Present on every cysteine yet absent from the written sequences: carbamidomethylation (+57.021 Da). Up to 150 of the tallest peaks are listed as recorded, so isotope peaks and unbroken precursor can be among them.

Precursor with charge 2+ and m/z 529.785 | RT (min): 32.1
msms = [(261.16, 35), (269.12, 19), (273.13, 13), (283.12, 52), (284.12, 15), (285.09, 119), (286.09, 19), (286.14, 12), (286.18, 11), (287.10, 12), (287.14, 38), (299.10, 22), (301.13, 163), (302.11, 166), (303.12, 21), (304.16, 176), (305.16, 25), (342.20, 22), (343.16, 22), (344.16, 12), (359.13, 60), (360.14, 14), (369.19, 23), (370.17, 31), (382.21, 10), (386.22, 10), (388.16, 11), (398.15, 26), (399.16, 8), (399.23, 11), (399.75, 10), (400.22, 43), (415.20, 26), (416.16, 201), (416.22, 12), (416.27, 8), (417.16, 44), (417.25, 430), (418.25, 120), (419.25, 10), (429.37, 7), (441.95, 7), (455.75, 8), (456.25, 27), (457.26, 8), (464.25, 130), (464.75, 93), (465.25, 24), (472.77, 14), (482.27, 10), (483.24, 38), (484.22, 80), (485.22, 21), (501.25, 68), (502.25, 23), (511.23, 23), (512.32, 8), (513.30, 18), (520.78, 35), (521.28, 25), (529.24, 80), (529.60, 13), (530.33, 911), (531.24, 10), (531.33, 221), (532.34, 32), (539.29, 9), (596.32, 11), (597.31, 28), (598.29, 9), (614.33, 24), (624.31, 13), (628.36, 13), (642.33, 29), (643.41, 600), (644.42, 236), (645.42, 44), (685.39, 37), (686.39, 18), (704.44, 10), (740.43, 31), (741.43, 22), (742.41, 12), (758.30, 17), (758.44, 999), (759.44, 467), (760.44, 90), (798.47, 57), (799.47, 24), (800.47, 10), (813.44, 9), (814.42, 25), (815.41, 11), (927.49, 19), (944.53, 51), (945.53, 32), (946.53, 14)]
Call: GGWDLLLER (prob. 0.99)
PTMs: none | Molecular formula: C48H75N13O14 | Cleavages seen: 5 of 8 | Source protein: Toluene tolerance protein (MXAN_6518, Q1CY82) | Residues: 172-180 | Precursor neutral mass: 1057.555 Da
Marked peaks: 758.44 -> y6; 643.41 -> y5; 759.44 -> y6 13C; 417.25 -> y3; 644.42 -> y5 13C; 416.16 -> b4; 304.16 -> y2; 302.11 -> internal WD; 301.13 -> b3; 464.25 -> y7-NH3^2; 418.25 -> y3 13C; 464.75 -> y7-NH3^2 13C; 760.44 -> y6 13C2; 359.13 -> internal GWD; 283.12 -> b3-H2O; 944.53 -> y7; 645.42 -> y5 13C2; 400.22 -> y3-NH3; 287.14 -> y2-NH3; 520.78 -> precursor-H2O^2; 945.53 -> y7 13C; 740.43 -> y6-H2O; 642.33 -> b6; 415.20 -> internal WDL; 521.28 -> precursor-H2O^2 13C; 305.16 -> y2 13C; 614.33 -> a6; 465.25 -> y7-NH3^2 13C2; 511.23 -> b5-H2O; 342.20 -> internal DLL; 303.12 -> internal WD 13C; 927.49 -> y7-NH3; 513.30 -> y4-NH3; 284.12 -> b3-H2O 13C; 472.77 -> y7^2; 946.53 -> y7 13C2; 360.14 -> internal GWD 13C; 624.31 -> b6-H2O; 273.13 -> a3; 399.23 -> y3-H2O; 419.25 -> y3 13C2; 512.32 -> y4-H2O

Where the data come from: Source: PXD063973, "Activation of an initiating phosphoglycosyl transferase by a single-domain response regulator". Sample: Myxococcus xanthus DK 1622. Conditions of this sample: strain: DK1622 background; material: cells. Proteins were digested with trypsin. The mass spectrometer used was Orbitrap Exploris 480, with HCD as the fragmentation method.